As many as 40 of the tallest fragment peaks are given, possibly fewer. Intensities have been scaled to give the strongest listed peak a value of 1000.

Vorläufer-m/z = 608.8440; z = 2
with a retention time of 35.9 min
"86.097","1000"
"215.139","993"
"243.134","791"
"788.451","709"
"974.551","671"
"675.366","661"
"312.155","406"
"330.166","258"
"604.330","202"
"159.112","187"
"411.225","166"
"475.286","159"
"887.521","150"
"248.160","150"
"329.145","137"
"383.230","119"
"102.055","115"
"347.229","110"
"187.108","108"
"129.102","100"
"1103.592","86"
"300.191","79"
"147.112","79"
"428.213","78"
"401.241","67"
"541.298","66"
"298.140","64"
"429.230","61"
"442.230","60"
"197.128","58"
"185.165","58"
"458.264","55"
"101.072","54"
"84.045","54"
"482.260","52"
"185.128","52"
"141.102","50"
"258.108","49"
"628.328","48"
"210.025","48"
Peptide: LESVIAEQVTK
Confidence: 0.99
Mods: none
Formula: C53H93N13O19
Calculated monoisotopic mass: 1215.6711 Da
Share of listed intensity explained: 93%
Backbone bonds with an ion: 10 of 10
Protein: DUF2505 domain-containing protein (RAM_02310, A0A9R0U5W6)
Protein positions: 141-151
Fragment ions: imm E-H2O = 84.045 | imm L/I = 86.097 | imm Q = 101.072 | imm E = 102.055 | y1-H2O = 129.102 | y1 = 147.112 | int(SV-CO) = 159.112 | int(IA) = 185.128 | int(SV) = 187.108 | a2 = 215.139 | b2 = 243.134 | y2 = 248.160 | int(EQ) = 258.108 | int(SVI) = 300.191 | b3-H2O = 312.155 | int(AEQ) = 329.145 | b3 = 330.166 | y3 = 347.229 | a4 = 401.241 | b4-H2O = 411.225 | int(AEQV) = 428.213 | b4 = 429.230 | int(IAEQ) = 442.230 | y4-NH3 = 458.264 | y4 = 475.286 | y5 = 604.330 | y6 = 675.366 | y7 = 788.451 | y8 = 887.521 | y9 = 974.551 | y10 = 1103.592

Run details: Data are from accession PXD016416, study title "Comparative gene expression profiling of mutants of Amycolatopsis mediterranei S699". Organism(s): Amycolatopsis mediterranei S699. The sample: material: cells. The protease here was trypsin. The mass spectrometer used for acquisition was Q Exactive.